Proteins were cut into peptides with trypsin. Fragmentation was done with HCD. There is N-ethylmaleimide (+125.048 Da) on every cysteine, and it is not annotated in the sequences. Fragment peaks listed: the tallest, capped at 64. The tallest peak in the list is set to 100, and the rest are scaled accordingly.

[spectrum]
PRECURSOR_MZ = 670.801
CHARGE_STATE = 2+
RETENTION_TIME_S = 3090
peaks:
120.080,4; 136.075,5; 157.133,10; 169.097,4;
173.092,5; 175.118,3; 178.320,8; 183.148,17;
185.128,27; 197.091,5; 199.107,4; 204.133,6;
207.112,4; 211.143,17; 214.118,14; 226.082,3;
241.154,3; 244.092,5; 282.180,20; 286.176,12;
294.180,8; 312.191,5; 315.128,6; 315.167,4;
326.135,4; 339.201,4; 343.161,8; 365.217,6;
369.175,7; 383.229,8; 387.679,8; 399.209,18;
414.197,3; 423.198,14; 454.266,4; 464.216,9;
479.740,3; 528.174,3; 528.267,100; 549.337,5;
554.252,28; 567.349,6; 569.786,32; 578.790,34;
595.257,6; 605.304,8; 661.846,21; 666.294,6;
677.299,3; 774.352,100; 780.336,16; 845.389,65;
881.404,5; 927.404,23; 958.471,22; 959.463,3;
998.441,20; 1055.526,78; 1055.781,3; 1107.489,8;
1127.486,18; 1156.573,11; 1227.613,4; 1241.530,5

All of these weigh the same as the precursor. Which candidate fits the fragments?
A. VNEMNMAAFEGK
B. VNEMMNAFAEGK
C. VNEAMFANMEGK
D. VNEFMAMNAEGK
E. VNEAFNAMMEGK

E
Matched fragment ions of the b and y series: 6 for A, 6 for B, 9 for C, 6 for D and 12 for E.

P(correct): 0.99
Peak annotations: {"120.080": "imm. F", "197.091": "b2-17", "204.133": "y2", "214.118": "b2", "315.167": "a3", "326.135": "b3-17", "343.161": "b3", "414.197": "b4", "464.216": "y4", "595.257": "y5", "666.294": "y6", "780.336": "y7", "927.404": "y8", "998.441": "y9", "1127.486": "y10", "1241.530": "y11"}